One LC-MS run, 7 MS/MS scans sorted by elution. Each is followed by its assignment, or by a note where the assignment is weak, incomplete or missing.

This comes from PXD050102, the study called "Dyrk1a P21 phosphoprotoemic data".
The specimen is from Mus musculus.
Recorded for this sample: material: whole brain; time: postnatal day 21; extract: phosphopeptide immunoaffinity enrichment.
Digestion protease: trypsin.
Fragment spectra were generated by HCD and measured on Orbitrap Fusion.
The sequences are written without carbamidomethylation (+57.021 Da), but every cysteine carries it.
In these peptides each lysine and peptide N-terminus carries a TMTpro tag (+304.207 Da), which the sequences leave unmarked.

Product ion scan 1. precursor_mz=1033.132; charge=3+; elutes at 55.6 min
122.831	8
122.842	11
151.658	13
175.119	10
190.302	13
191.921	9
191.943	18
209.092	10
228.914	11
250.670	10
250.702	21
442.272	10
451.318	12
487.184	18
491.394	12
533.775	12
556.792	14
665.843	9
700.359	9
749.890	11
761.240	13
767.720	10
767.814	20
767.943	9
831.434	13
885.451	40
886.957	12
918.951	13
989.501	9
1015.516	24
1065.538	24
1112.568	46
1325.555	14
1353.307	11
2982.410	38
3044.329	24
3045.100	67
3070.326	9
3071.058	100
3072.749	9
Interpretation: HNAGSNPT[Phospho]PPASVM[Oxidation]GS[Phospho]PPSSLQEAQR
Confidence in the match: 0.80
Close rivals: HNAGSNPT[Phospho]PPAS[Phospho]VM[Oxidation]GSPPSSLQEAQR (confidence 0.10)
The fragments leave the site open.
Ions assigned (best match):
| m/z | ion |
|---|---|
| 175.119 | y1 |
| 442.272 | b1 |
| 556.792 | y10(2+) |
| 665.843 | b11-H3PO4(2+) |
| 831.434 | y7 |
| 885.451 | b6 |
| 918.951 | y18-H3PO4(2+) |
| 1015.516 | y9 |
| 1065.538 | b8-H3PO4 |
| 1112.568 | y10 |

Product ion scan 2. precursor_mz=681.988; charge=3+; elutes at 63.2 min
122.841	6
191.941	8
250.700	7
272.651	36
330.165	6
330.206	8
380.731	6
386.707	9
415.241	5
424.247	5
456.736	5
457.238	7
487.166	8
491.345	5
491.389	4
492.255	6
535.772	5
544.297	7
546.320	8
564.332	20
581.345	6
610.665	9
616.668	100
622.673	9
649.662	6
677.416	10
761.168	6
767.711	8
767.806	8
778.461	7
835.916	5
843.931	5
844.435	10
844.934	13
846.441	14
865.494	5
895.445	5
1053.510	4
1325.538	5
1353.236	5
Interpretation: TASLTSAAS[Phospho]IDGS[Phospho]RSR
Confidence in the match: 0.45
Close rivals: TASLTSAAS[Phospho]IDGSRS[Phospho]R (confidence 0.25); TASLTS[Phospho]AASIDGS[Phospho]RSR (confidence 0.10); TASLTS[Phospho]AASIDGSRS[Phospho]R (confidence 0.05)
The fragments leave the site open.
Ions assigned (best match):
| m/z | ion |
|---|---|
| 272.651 | y5-H3PO4(2+) |
| 330.165 | y6-H3PO4(2+) |
| 386.707 | y7-H3PO4(2+) |
| 544.297 | y5-H3PO4 |
| 546.320 | b3-H2O |
| 564.332 | b3 |
| 677.416 | b4 |
| 778.461 | b5 |
| 865.494 | b6 |

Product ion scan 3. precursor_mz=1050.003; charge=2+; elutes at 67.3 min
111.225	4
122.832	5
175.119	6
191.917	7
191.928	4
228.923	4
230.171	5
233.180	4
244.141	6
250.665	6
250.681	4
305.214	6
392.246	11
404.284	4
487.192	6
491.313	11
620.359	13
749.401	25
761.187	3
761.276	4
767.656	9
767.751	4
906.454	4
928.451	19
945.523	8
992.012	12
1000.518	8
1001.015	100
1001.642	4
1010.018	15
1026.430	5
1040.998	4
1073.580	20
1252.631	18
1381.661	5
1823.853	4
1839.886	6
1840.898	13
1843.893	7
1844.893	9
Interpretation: SVEEPVQPGGTGLSDS[Phospho]R
Confidence in the match: 0.90
Close rivals: SVEEPVQPGGTGLS[Phospho]DSR (confidence 0.05)
The fragments leave the site open.
Bond coverage: 7 of 16
Ions assigned (best match):
| m/z | ion |
|---|---|
| 175.119 | y1 |
| 244.141 | y2-H3PO4 |
| 305.214 | cleaved tag |
| 392.246 | b1 |
| 491.313 | b2 |
| 620.359 | b3 |
| 749.401 | b4 |
| 928.451 | y10-H3PO4 |
| 945.523 | b6 |
| 1001.015 | precursor-H3PO4(2+) |
| 1026.430 | y10 |
| 1040.998 | precursor-H2O(2+) |
| 1073.580 | b7 |
| 1252.631 | y13-H3PO4 |
| 1381.661 | y14-H3PO4 |

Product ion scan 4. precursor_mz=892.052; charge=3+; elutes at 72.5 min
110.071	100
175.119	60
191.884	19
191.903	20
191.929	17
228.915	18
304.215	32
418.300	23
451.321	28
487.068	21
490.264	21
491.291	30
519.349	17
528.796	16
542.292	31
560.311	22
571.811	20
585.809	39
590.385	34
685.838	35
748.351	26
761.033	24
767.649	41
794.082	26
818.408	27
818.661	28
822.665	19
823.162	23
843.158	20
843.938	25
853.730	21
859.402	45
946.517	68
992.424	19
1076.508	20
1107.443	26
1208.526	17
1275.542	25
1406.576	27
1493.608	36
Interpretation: LTAPSGDHSMS[Phospho]VDEDEESIDR
Confidence in the match: 0.99
Close rivals: none
Bond coverage: 11 of 20
Ions assigned:
| m/z | ion |
|---|---|
| 110.071 | imm H |
| 175.119 | y1 |
| 418.300 | b1 |
| 490.264 | y4 |
| 519.349 | b2 |
| 542.292 | b8(2+) |
| 585.809 | b9(2+) |
| 590.385 | b3 |
| 685.838 | b11-H3PO4(2+) |
| 748.351 | y6 |
| 859.402 | precursor-H3PO4(3+) |
| 946.517 | b7 |
| 992.424 | y8 |
| 1107.443 | y9 |
| 1275.542 | y11-H3PO4 |
| 1406.576 | y12-H3PO4 |
| 1493.608 | y13-H3PO4 |

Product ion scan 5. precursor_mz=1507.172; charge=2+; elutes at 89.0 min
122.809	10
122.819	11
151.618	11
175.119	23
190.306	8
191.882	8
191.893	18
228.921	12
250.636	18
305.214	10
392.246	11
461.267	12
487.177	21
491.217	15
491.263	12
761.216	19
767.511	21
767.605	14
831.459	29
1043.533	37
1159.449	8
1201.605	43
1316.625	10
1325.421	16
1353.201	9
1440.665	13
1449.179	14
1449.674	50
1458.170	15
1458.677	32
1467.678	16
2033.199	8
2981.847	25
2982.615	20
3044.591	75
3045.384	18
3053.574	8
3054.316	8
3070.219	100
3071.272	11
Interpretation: SS[Phospho]SNESFSSNQSADSAPDEETLALR
Confidence in the match: 0.60
Close rivals: SSS[Phospho]NESFSSNQSADSAPDEETLALR (confidence 0.10); SSSNES[Phospho]FSSNQSADSAPDEETLALR (confidence 0.10); something unlisted (confidence 0.20)
The fragments leave the site open.
Ions assigned (best match):
| m/z | ion |
|---|---|
| 175.119 | y1 |
| 305.214 | cleaved tag |
| 392.246 | b1 |
| 461.267 | b2-H3PO4 |
| 831.459 | y7 |
| 1043.533 | y9 |
| 1201.605 | y11 |
| 1316.625 | y12 |
| 1458.170 | precursor-H3PO4(2+) |
| 1458.677 | precursor-H3PO4(2+) iso1 |

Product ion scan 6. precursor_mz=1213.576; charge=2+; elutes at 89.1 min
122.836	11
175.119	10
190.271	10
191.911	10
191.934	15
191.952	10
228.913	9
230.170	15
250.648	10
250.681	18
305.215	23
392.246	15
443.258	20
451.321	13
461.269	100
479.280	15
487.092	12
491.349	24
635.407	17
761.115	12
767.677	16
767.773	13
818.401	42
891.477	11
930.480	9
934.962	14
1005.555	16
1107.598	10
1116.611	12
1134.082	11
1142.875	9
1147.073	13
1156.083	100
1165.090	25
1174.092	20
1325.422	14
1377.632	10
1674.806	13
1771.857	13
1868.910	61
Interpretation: SSPPPLS[Phospho]GASEVDAGELGSER
Confidence in the match: 0.25
Close rivals: SS[Phospho]PPPLSGASEVDAGELGSER (confidence 0.20); SSPPPLSGAS[Phospho]EVDAGELGSER (confidence 0.10); something unlisted (confidence 0.45)
The fragments leave the site open.
Ions assigned (best match):
| m/z | ion |
|---|---|
| 175.119 | y1 |
| 305.215 | cleaved tag |
| 392.246 | b1 |
| 461.269 | b2-H2O |
| 479.280 | b2 |
| 818.401 | y8 |

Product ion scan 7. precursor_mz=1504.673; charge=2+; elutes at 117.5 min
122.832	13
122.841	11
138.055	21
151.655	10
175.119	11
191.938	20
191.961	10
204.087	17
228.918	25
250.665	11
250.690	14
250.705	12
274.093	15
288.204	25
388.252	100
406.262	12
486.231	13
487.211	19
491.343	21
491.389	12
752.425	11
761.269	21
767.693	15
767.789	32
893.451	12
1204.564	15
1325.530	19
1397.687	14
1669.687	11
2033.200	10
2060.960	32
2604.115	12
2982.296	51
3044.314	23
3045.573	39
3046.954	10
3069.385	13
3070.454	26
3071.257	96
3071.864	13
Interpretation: T[Phospho]PPST[Phospho]PPATANLSADDDFQNTDLR
Confidence in the match: 0.45
Close rivals: T[Phospho]PPS[Phospho]TPPATANLSADDDFQNTDLR (confidence 0.10); something unlisted (confidence 0.45)
The fragments leave the site open.
Ions assigned (best match):
| m/z | ion |
|---|---|
| 175.119 | y1 |
| 288.204 | y2 |
| 486.231 | b1 |
| 893.451 | y7 |
| 2060.960 | y19 |